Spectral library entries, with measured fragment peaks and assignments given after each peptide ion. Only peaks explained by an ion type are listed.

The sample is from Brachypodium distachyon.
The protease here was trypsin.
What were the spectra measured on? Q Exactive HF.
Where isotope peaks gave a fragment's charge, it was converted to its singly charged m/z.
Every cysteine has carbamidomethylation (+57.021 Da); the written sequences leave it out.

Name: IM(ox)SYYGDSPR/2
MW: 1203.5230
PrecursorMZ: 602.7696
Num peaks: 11
136.076 25 Y immonium
158.093 15 y1-NH3
175.119 41 y1
197.129 14 b2-CH4SO
255.147 9 y2-NH3
272.171 11 y2
359.203 28 y3
531.253 19 y5
694.314 27 y6
857.382 15 y7
944.414 100 y8
P(correct): 0.99

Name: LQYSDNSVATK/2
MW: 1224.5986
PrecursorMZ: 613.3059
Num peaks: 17
129.102 34 y1-H2O
136.076 21 Y immonium
147.113 12 y1
214.155 5 a2
225.123 27 b2-NH3
242.150 71 b2
248.160 7 y2
319.198 20 y3
405.213 4 b3
418.264 5 y4
505.298 4 y5
619.341 11 y6
734.365 8 y7
821.400 30 y8
984.462 100 y9
1094.511 10 y10-H2O
1095.490 10 y10-NH3
P(correct): 0.99

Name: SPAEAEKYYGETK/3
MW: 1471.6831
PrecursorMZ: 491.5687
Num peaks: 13
129.102 82 y1-H2O
130.087 39 y1-NH3
136.076 20 Y immonium
147.113 59 y1
157.097 20 a2
180.102 100 y3-H2O^2
185.092 16 b2
248.160 21 y2
298.139 9 internal-PAE
434.227 12 y4
597.288 13 y5
760.350 14 y6
1288.607 14 y11
P(correct): 0.99

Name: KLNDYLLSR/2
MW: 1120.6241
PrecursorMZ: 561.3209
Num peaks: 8
136.076 23 Y immonium
175.119 42 y1
242.186 10 b2
375.240 9 y3
651.383 42 y5
766.406 29 y6
880.449 100 y7
993.535 70 y8
P(correct): 0.99